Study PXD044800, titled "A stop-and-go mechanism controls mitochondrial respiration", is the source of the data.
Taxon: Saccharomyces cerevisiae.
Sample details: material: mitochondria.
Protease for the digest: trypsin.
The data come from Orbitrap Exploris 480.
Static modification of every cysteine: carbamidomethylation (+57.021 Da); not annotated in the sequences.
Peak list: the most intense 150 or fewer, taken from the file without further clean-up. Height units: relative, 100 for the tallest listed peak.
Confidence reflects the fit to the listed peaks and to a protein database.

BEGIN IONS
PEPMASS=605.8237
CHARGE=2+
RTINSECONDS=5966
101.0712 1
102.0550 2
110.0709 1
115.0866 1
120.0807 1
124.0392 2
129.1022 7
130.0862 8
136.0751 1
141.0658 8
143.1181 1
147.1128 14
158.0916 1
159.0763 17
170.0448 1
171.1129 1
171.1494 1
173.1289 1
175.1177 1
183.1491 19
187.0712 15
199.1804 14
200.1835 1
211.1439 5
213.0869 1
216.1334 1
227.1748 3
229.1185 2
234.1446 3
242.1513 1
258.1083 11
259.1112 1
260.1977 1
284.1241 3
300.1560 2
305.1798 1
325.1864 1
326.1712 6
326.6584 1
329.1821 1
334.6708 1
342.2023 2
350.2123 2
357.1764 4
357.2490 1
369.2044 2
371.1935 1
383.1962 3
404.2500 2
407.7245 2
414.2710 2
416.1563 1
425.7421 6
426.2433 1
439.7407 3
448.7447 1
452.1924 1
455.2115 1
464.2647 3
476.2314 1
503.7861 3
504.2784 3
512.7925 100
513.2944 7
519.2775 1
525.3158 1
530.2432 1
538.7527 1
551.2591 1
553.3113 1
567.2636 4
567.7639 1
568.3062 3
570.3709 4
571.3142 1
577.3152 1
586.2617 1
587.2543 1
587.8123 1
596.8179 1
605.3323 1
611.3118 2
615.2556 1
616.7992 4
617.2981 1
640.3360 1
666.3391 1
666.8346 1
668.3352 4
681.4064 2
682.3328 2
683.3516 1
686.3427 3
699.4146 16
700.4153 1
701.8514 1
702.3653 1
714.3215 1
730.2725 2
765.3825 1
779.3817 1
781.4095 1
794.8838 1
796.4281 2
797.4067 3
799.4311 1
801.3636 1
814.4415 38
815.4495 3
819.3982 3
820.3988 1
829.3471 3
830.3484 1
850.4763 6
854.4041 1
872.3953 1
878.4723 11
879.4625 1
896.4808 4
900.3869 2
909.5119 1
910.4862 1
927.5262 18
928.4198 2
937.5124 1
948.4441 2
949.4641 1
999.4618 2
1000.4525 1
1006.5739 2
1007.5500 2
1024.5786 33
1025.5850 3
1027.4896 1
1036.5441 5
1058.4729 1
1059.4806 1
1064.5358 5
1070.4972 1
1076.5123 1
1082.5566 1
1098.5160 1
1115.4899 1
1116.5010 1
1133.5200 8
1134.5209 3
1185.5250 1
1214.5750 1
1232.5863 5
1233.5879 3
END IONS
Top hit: GEPIDERGPIK [0.99]
Calculated mass: 1209.6354 Da | Explained intensity: 65% | Source protein: ATP synthase subunit beta, mitochondrial (ATP2, P00830) | Residues: 133-143 | Species: Saccharomyces cerevisiae | Neutral mass: 1209.633 Da | Cleavage: one end was not made by the enzyme
Annotated peaks: 147.1128 = y1, 260.1977 = y2, 357.2490 = y3, 414.2710 = y4, 570.3709 = y5, 699.4146 = y6, 350.2123 = y6++, 814.4415 = y7, 407.7245 = y7++, 927.5262 = y8, 464.2647 = y8++, 1024.5786 = y9, 512.7925 = y9++, 577.3152 = y10++, 187.0712 = b2, 284.1241 = b3, 854.4041 = b8, 476.2314 = b9++, 1064.5358 = b10, 129.1022 = y1-H2O, 130.0862 = y1-NH3, 681.4064 = y6-H2O, 796.4281 = y7-H2O, 909.5119 = y8-H2O, 1006.5739 = y9-H2O, 1007.5500 = y9-NH3, 503.7861 = y9-H2O++, 504.2784 = y9-NH3++, 568.3062 = y10-H2O++, 159.0763 = a2, 1036.5441 = a10, 596.8179 = p-H2O++, 183.1491 = internal PI-CO, 211.1439 = internal PI, 229.1185 = internal ID, 326.1712 = internal PID, 455.2115 = internal EPID, 611.3118 = internal PIDER, 668.3352 = internal PIDERG, 102.0550 = imm(E), 513.2944 = y9++ M+1, 700.4153 = y6 M+1, 815.4495 = y7 M+1, 1025.5850 = y9 M+1